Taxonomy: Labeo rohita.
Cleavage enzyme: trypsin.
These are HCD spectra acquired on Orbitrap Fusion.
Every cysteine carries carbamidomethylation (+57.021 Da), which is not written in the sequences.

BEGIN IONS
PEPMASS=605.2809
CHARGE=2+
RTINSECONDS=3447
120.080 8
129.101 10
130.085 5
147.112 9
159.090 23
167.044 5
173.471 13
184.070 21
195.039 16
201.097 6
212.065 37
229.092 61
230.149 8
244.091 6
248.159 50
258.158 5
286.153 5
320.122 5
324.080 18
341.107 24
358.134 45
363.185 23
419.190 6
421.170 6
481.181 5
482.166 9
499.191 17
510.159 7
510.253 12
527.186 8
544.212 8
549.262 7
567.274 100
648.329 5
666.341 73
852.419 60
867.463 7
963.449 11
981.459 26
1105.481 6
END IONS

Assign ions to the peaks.
- 147.112: y1+ +K
- 248.159: y2+ +T
- 363.185: y3+ +D
- 510.253: y4+ +F
- 567.274: y5+ +G
- 666.341: y6+ +V
- 852.419: y7+ +W
- 981.459: y8+ +E
- 229.092: b2+ +NN
- 358.134: b3+ +E
- 544.212: b4+ +W
- 129.101: y1-H2O+
- 130.085: y1-NH3+
- 230.149: y2-H2O+
- 549.262: y5-H2O+
- 648.329: y6-H2O+
- 963.449: y8-H2O+
- 212.065: b2-NH3+
- 341.107: b3-NH3+
- 527.186: b4-NH3+
- 201.097: a2+
- 244.091: internal NE
- 258.158: internal WV-CO
- 286.153: internal WV
- 320.122: internal GFD
- 419.190: internal VGFD
- 421.170: internal GFDT
- 120.080: F immonium
- 159.090: W immonium

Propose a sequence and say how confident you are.
NNEWVGFDTK (99%)

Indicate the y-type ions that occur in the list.
y1, y2, y3, y4, y5, y6, y7 and y8.

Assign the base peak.
What appears at m/z 567.274 is y5+, namely the last 5 residues (GFDTK), charge 1+.